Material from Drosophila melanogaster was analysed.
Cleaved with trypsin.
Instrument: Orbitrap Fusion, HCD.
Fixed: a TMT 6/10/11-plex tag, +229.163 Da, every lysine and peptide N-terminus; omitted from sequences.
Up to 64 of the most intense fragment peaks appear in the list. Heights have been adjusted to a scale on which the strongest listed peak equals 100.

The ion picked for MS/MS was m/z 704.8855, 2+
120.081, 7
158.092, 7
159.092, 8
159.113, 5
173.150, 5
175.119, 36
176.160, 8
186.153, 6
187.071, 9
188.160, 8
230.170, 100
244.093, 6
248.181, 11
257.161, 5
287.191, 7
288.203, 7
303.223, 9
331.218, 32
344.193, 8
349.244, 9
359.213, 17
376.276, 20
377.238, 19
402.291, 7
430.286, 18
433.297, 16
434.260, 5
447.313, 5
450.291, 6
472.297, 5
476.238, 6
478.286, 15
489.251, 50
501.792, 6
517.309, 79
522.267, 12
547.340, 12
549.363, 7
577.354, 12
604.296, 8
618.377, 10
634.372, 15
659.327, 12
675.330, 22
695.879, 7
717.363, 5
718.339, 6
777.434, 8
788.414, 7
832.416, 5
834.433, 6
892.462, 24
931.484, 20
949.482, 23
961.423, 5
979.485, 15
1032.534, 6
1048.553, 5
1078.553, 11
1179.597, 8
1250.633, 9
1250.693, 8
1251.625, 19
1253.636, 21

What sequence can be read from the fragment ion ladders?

A neutral mass of 1407.756 Da follows from the precursor at m/z 704.8855 with charge 2+.

y-ion ladder, read starting at the C-terminus, from H2O plus a proton (19.018):
y1 175.119: +156.101 = R
y? 517.309: +342.190 = a gap that may be R + W (this step gives no order)
y? 832.416: +315.107 = a gap that may be E + W (this step gives no order)
y? 979.485: +147.069 = F
y? 1078.553: +99.068 = V
Going from the last y ion to the whole peptide (MH+): 330.21 = T with the terminal +229.16

From the N-terminus, the b series, with one proton (1.007) as its origin:
b1 331.218: +330.211 = T with the terminal +229.16
b2 430.286: +99.068 = V
b3 577.354: +147.068 = F
b5 777.434: +200.080 = a gap that may be A + E, or C + P (this step gives no order)
b6 892.462: +115.028 = D
b7 949.482: +57.020 = G
b8 1048.553: +99.071 = V
The whole peptide (MH+ - H2O) lies 342.20 above the last b ion, matching a gap that may be R + W (this step gives no order)

Across the two ladders, b 1048.553 to the complement of y 175.119: 186.10 = a gap that may be W, or S + V (this step gives no order)

Combined: TVF[200.080]DGV[186.10]R. These steps give only the mass of each gap.

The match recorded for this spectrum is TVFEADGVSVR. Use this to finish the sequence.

- EA: calculated 200.080, observed 200.080
- SV: calculated 186.100, observed 186.10
Total: 1407.756 Da calculated, 1407.756 Da from the precursor.

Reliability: 0.99
Marked peaks:
120.081 immonium F
158.092 y1-NH3+
175.119 y1+
230.170 whole tag
244.093 int(ADG)
257.161 y2-NH3+
303.223 a1+
331.218 b1+
344.193 y3-NH3+
402.291 a2+
430.286 b2+
517.309 y5+
549.363 a3+
577.354 b3+
695.879 precursor-H2O++
777.434 b5+
832.416 y8+
892.462 b6+
949.482 b7+
979.485 y9+
1048.553 b8+
1078.553 y10+